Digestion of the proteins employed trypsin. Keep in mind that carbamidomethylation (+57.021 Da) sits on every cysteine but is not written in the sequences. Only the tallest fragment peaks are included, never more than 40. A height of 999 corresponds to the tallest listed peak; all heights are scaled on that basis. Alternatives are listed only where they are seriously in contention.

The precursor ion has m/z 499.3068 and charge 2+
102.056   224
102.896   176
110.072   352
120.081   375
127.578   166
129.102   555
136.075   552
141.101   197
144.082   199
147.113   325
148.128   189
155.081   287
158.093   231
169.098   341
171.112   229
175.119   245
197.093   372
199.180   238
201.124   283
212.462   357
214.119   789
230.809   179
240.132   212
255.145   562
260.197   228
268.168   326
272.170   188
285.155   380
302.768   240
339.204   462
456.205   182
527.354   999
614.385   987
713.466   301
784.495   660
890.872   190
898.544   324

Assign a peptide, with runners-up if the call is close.
VNAVSPGIIK (confidence 0.99)

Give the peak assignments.
147.113: y1 +K, 260.197: y2 +I, 527.354: y5 +PGI, 614.385: y6 +S, 713.466: y7 +V, 784.495: y8 +A, 898.544: y9 +N, 214.119: b2 +VN, 285.155: b3 +A, 129.102: y1-H2O, 197.093: b2-NH3, 155.081: int PG, 171.112: int AV, 268.168: int PGI

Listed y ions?
y1, y2, y5, y6, y7, y8 and y9.

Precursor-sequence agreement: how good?
The mass error is +2.3 ppm, as the calculated m/z is 499.3057.